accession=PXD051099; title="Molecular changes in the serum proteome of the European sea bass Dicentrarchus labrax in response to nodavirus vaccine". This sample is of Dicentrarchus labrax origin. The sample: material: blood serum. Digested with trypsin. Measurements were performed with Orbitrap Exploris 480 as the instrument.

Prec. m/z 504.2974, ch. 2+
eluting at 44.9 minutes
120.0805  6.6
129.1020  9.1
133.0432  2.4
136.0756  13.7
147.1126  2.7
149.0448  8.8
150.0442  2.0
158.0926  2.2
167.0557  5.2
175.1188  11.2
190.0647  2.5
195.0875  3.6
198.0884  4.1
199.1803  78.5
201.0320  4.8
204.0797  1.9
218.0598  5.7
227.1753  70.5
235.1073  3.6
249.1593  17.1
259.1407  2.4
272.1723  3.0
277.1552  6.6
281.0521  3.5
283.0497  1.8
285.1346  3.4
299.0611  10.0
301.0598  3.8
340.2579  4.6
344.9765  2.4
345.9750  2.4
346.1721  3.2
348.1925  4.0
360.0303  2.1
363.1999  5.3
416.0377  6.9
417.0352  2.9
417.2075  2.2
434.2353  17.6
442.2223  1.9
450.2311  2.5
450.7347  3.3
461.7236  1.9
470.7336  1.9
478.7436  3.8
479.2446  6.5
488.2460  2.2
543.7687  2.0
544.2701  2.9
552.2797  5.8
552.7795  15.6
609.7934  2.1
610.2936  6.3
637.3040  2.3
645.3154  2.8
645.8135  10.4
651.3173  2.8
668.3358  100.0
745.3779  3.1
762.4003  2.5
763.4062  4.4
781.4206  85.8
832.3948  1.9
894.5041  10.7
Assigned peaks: 175.1188 -> y1 +R, 363.1999 -> y3 +ST, 434.2353 -> y4 +A, 668.3358 -> y6 +YA, 781.4206 -> y7 +I, 894.5041 -> y8 +L, 227.1753 -> b2 +LL, 340.2579 -> b3 +I, 158.0926 -> y1-NH3, 259.1407 -> y2-NH3, 346.1721 -> y3-NH3, 417.2075 -> y4-NH3, 488.2460 -> y5-NH3, 763.4062 -> y7-H2O, 199.1803 -> a2, 235.1073 -> int(YA), 249.1593 -> int(IY-CO), 277.1552 -> int(IY), 348.1925 -> int(IYA), 136.0756 -> imm. Y
Best candidate: LLIYAASTR [very strong]
Theoretical neutral mass: 1006.5811 Da
Share of listed intensity explained: 71%
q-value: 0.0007
Observed mass: 1006.580 Da